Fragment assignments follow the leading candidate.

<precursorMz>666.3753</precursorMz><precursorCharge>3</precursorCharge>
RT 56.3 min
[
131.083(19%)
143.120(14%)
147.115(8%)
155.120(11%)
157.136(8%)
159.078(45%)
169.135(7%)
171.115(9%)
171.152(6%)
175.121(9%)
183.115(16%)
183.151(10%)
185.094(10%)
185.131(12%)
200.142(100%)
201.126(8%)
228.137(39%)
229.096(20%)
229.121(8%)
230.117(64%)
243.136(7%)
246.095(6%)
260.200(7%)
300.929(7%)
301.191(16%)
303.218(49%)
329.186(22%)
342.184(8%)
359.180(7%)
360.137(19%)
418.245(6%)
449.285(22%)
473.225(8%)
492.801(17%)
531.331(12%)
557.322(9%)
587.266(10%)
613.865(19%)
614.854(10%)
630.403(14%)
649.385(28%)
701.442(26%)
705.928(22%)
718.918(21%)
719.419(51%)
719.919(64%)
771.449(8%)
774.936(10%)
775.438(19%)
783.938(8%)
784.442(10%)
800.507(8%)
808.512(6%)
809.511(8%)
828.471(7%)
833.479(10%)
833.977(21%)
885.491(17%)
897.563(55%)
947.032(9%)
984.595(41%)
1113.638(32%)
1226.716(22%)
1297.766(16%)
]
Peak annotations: VA-CO internal = 143.120; LA-CO internal = 157.136; VA internal = 171.115; y1 = 175.121; SP internal = 185.094; LA internal = 185.131; a2 = 200.142; ID-CO internal = 201.126; b2 = 228.137; NN internal = 229.096; ID internal = 229.121; LE internal = 243.136; NM internal = 246.095; y2 = 303.218; b3 = 342.184; NML internal = 359.180; NNM internal = 360.137; y3 = 418.245; y8++ = 449.285; LNNM internal = 473.225; y9++ = 492.801; y4 = 531.331; y10++ = 557.322; b5 = 587.266; y11++ = 613.865; y5 = 630.403; y12++ = 649.385; y6 = 701.442; y13++ = 705.928; y14++ = 771.449; y7 = 800.507; y15++ = 828.471; y16++ = 885.491; y8 = 897.563; y9 = 984.595; y10 = 1113.638; y11 = 1226.716; y12 = 1297.766
Interpretation: NLNNMLALESPVAVIDKR [0.99]
Modified residues: none
Formula: C86H149N25O27S
Calculated mass: 1996.0775 Da
Precursor mass error: +13.3 ppm
Matched intensity: 60%
Bonds covered: 16 of 17
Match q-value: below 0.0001
Measured neutral mass: 1996.104 Da
Order not shown by the fragments: N1-L2

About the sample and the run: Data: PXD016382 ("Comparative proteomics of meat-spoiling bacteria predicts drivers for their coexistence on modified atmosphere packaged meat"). Sample details: material: bacterial cells; medium: meat simulation medium; time: exponential growth phase. Proteolysis was carried out with trypsin. Setup: Q Exactive HF-X, HCD.